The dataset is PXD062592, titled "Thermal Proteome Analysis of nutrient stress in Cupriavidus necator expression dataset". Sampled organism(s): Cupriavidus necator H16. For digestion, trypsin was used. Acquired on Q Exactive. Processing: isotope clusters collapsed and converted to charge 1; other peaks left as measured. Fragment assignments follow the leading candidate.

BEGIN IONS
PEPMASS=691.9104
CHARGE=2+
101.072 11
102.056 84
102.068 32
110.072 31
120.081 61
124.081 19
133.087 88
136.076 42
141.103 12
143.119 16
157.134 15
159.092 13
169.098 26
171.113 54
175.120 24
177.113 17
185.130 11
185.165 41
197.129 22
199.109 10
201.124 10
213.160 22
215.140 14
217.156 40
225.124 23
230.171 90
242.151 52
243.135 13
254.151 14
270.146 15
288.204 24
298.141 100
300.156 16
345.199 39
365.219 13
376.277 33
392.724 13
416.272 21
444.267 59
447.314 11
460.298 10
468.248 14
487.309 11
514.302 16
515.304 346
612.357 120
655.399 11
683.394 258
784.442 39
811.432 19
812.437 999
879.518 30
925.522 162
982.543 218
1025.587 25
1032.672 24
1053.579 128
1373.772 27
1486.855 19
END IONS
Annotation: 217.156 y(2); 345.199 b(1); 444.267 b(2); 515.304 b(3); 612.357 b(4); 683.394 b(5); 812.437 b(6); 925.522 b(7); 982.543 b(8); 1053.579 b(9); 416.272 a(2); 487.309 a(3); 655.399 a(5); 784.442 a(6); 1025.587 a(9); 141.103 int. AP-CO; 143.119 int. VA-CO; 157.134 int. AL-CO; 169.098 int. AP; 171.113 int. VA; 185.130 int. AL; 185.165 int. LV-CO; 213.160 int. LV; 215.140 int. EL-CO; 225.124 int. EL-H2O; 242.151 int. LGA; 243.135 int. EL; 298.141 int. PAE; 300.156 int. ELG; 468.248 int. PAELG; 102.056 imm E; 230.171 cleaved tag
Match: [TMT6plex]-DVAPAELGALVV
How sure: very high
Alternative assignments: none in contention
Modified residues: a TMT 6/10/11-plex tag on the N-terminus; Elemental formula: C60[13C]4H108N13[15N]O19; Calculated monoisotopic mass: 1381.8020 Da; Error: +3.1 ppm; Bonds covered: 10 of 11; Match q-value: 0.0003; Protein match: Beta-ketothiolase BktB (bktB, Q0KBP1); Organism: Cupriavidus necator